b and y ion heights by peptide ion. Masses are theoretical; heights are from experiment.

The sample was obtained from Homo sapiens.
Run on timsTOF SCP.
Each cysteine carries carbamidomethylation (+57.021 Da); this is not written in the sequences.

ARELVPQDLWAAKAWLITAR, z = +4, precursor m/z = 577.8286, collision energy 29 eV
BEGIN PEAKS
1022.563 8 b9
909.479 25 b8
830.488 29 y7
794.452 7 b7
759.451 28 y6
757.928 31 y13^2
666.393 28 b6
643.872 46 y11^2
640.343 60 b11^2
604.825 72 b10^2
573.372 21 y5
569.341 52 b5
515.314 49 y9^2
470.272 100 b4
460.288 75 y4
357.188 39 b3
347.204 30 y3
333.700 65 b6^2
END PEAKS

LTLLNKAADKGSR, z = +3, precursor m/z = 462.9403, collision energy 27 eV
BEGIN PEAKS
946.506 29 y9
832.464 40 y8
825.519 15 b8
754.482 17 b7
704.369 62 y7
683.445 23 b6
637.365 40 y12^2
633.331 21 y6
586.841 25 y11^2
562.294 44 y5
530.299 77 y10^2
473.757 100 y9^2
447.267 65 y4
416.735 32 y8^2
352.688 29 y7^2
319.172 34 y3
END PEAKS

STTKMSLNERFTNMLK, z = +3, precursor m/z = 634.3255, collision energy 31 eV
BEGIN PEAKS
877.932 20 b15^2
856.945 68 y14^2
821.390 33 b14^2
806.421 37 y13^2
755.870 57 b13^2
742.373 91 y12^2
698.848 40 b12^2
676.853 56 y11^2
633.337 100 y10^2
606.328 47 y5
576.795 54 y9^2
574.790 40 b10^2
549.270 28 b5
418.230 22 b4
391.237 81 y3
260.197 43 y2
END PEAKS

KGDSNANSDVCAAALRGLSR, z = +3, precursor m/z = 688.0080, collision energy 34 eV
BEGIN PEAKS
988.433 9 b10
938.950 26 y18^2
889.365 8 b9
881.437 42 y17^2
837.921 20 y16^2
780.899 17 y15^2
774.338 5 b8
772.479 34 y7
745.381 29 y14^2
688.359 100 y13^2
687.306 15 b7
644.843 5 y12^2
587.330 28 y11^2
537.795 27 y10^2
502.226 11 b5
457.780 45 y9^2
445.186 32 b9^2
432.257 16 y4
388.183 9 b4
301.151 34 b3
END PEAKS

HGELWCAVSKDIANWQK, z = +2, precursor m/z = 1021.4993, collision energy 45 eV
BEGIN PEAKS
1283.584 8 b11
1040.462 17 b9
953.430 57 b8
854.361 37 b7
783.324 18 b6
759.415 32 y6
646.331 53 y5
623.294 30 b5
575.294 100 y4
461.251 50 y3
437.214 63 b4
324.130 37 b3
END PEAKS

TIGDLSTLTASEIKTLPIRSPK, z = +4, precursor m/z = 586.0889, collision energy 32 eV
BEGIN PEAKS
1281.789 10 y11
1152.746 12 y10
1049.591 18 b20^2
1039.662 30 y9
921.538 23 y17^2
911.567 33 y8
878.022 30 y16^2
827.499 23 y15^2
810.520 34 y7
770.956 54 y14^2
720.433 45 y13^2
697.436 100 y6
688.351 15 b7
684.914 32 y12^2
641.398 29 y11^2
600.383 24 y5
587.304 24 b6
576.877 37 y10^2
487.299 37 y4
456.287 40 y8^2
387.187 42 b4
331.198 15 y3
272.160 50 b3
244.166 29 y2
END PEAKS

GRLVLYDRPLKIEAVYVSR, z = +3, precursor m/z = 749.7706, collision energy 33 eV
BEGIN PEAKS
993.580 61 b17^2
944.046 38 b16^2
854.973 100 y14^2
823.431 65 y7
817.457 64 b7
777.462 73 b13^2
715.928 42 y12^2
702.430 53 b6
694.388 41 y6
623.351 20 y5
539.366 42 b5
532.809 40 y9^2
524.283 69 y4
487.283 69 b8^2
361.219 60 y3
END PEAKS

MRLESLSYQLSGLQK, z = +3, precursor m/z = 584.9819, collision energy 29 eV
BEGIN PEAKS
1108.546 40 b9
1023.547 28 y9
980.487 15 b8
936.515 17 y8
817.424 21 b7
773.452 23 y7
733.398 18 y13^2
730.392 35 b6
654.834 35 b11^2
645.393 84 y6
617.308 61 b5
554.776 44 b9^2
532.309 100 y5
530.276 30 b4
490.747 12 b8^2
468.761 40 y8^2
445.277 40 y4
409.215 24 b7^2
388.255 18 y3
323.200 35 y6^2
309.157 41 b5^2
288.149 23 b2
275.171 38 y2
END PEAKS

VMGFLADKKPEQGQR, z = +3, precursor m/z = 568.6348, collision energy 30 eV
BEGIN PEAKS
1156.607 9 y10
1085.570 11 y9
990.544 17 b9
970.543 4 y8
842.448 38 y7
802.914 27 y14^2
737.394 31 y13^2
714.353 100 y6
708.883 17 y12^2
701.363 4 b13^2
635.349 21 y11^2
617.300 15 y5
578.807 25 y10^2
548.290 30 b5
544.302 23 b10^2
543.289 23 y9^2
488.258 12 y4
485.775 39 y8^2
435.206 16 b4
431.728 38 b8^2
360.199 18 y3
357.680 38 y6^2
309.154 24 y5^2
288.138 32 b3
END PEAKS

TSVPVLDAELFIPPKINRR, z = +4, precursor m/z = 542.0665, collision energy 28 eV
BEGIN PEAKS
880.548 17 y7
841.491 42 y14^2
784.949 72 y13^2
783.495 17 y6
691.917 36 y11^2
627.396 66 y10^2
570.854 100 y9^2
497.319 66 y8^2
440.777 47 y7^2
END PEAKS

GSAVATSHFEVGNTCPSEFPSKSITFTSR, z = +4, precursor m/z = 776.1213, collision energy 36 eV
BEGIN PEAKS
1257.586 30 b13
1123.611 27 y10
1008.478 45 y18^2
987.453 42 b10
979.967 60 y17^2
939.526 34 y8
922.946 41 y16^2
872.422 39 y15^2
811.431 27 y7
792.407 65 y14^2
743.880 46 y13^2
700.364 78 y12^2
679.820 62 b14^2
635.843 78 y11^2
611.315 31 y5
574.283 94 b7
572.275 70 b12^2
562.309 100 y10^2
510.267 18 y4
487.251 18 b6
386.203 81 b5
363.199 28 y3
315.166 66 b4
END PEAKS

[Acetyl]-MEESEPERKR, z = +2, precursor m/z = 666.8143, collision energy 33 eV
BEGIN PEAKS
1030.415 95 b8
814.453 55 y6
685.410 37 y5
459.315 100 y3
432.144 73 b3
303.101 73 b2
END PEAKS

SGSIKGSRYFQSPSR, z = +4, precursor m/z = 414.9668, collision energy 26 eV
BEGIN PEAKS
721.363 46 y6
656.841 25 y11^2
606.312 100 b11^2
592.794 70 y10^2
574.294 40 y5
564.283 69 y9^2
468.749 76 b9^2
446.236 66 y4
387.217 70 b8^2
359.204 97 y3
262.151 56 y2
END PEAKS

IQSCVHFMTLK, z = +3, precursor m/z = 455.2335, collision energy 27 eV
BEGIN PEAKS
875.481 36 y7
776.412 28 y6
639.353 23 y5
625.805 32 y10^2
561.775 100 y9^2
518.259 60 y8^2
492.285 40 y4
438.244 58 y7^2
388.710 40 y6^2
361.245 64 y3
260.197 14 y2
END PEAKS